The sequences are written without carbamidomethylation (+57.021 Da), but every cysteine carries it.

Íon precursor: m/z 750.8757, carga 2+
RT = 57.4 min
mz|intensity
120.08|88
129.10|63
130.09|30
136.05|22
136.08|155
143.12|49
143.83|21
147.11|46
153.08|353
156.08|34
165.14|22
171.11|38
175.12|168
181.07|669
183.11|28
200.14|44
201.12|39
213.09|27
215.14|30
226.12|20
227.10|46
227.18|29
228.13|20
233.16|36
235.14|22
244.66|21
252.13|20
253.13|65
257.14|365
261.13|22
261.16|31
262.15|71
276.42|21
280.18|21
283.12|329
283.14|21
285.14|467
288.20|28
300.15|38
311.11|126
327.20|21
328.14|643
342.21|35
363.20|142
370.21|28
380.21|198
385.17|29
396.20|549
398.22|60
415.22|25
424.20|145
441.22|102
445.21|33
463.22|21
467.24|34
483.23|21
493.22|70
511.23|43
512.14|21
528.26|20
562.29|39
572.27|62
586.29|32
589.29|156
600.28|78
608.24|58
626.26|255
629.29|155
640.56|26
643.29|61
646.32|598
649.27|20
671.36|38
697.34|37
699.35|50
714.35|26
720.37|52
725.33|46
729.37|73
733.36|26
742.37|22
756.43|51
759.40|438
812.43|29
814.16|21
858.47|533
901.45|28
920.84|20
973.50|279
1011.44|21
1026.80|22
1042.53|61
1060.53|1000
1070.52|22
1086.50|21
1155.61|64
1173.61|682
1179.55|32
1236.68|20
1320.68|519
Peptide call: (+43.01)-HFLSDVLGPETSR, almost certain
Error: -0.0 ppm | Matched intensity: 61% | Bonds covered: 11 of 12 | Protein: LanC-like protein 2 (LANCL2, Q9NS86) | Protein's organism: Homo sapiens | Order not shown by the fragments: P9-E10
Interpreted peaks: 120.08 [immonium F] | 143.12 [int LG-CO] | 153.08 [a1] | 171.11 [int LG] | 175.12 [y1] | 181.07 [b1] | 183.11 [int LS-H2O] | 201.12 [int LS] | 227.10 [int PE] | 233.16 [int FL-CO] | 261.16 [int FL] | 262.15 [y2] | 300.15 [a2] | 328.14 [b2] | 363.20 [y3] | 385.17 [int GPET] | 415.22 [int LSDV] | 441.22 [b3] | 463.22 [int FLSD] | 528.26 [b4] | 572.27 [y5-NH3] | 589.29 [y5] | 629.29 [y6-NH3] | 643.29 [b5] | 646.32 [y6] | 759.40 [y7] | 858.47 [y8] | 973.50 [y9] | 1060.53 [y10] | 1155.61 [y11-H2O] | 1173.61 [y11] | 1320.68 [y12]

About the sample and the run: Sample source (organism): Homo sapiens. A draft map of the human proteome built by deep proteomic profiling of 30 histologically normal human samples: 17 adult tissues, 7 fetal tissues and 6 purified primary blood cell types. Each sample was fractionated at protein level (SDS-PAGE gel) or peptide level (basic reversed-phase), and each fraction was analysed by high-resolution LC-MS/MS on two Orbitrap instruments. Conditions of this sample: clinical group: histologically normal; time: adult; material: monocytes; extract: basic reversed-phase peptide fractionation; method: basic reversed-phase fractionation, LTQ Orbitrap Elite; fraction: 24. Fragmentation by HCD.